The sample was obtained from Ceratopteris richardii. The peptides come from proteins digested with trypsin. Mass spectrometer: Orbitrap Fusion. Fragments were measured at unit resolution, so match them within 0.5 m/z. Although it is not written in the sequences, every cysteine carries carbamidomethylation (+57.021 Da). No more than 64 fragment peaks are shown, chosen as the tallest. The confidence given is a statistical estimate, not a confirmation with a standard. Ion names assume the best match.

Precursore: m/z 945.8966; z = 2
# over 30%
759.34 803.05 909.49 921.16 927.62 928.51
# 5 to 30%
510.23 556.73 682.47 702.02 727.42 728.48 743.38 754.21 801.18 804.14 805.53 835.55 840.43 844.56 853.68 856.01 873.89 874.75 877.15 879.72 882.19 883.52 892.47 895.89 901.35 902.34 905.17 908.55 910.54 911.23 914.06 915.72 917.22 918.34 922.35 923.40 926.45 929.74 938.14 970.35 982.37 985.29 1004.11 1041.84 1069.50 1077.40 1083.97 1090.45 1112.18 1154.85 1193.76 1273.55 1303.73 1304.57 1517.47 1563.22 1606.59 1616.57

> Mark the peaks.
510.23 = y4, 754.21 = y6, 759.34 = y13++, 803.05 = y14++, 883.52 = y7, 917.22 = y16++, 921.16 = b9, 922.35 = b9 isotope, 970.35 = y8, 1069.50 = y9, 1273.55 = y11, 1517.47 = y13

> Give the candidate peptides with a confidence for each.
GQTSPM[+15.9949]GM[+15.9949]VSEEDFSTR (confidence 0.99)

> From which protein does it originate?
Tocopherol cyclase (KP509_31G020300, A0A8T2QW07), residues 136 to 152.

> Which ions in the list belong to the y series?
y4, y6, y7, y8, y9, y11, y13, y14 and y16.

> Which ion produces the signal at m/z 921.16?
mz=921.16; ion=b9; description=the first 9 residues (GQTSPMGMV), charge 1+

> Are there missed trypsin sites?
No, none.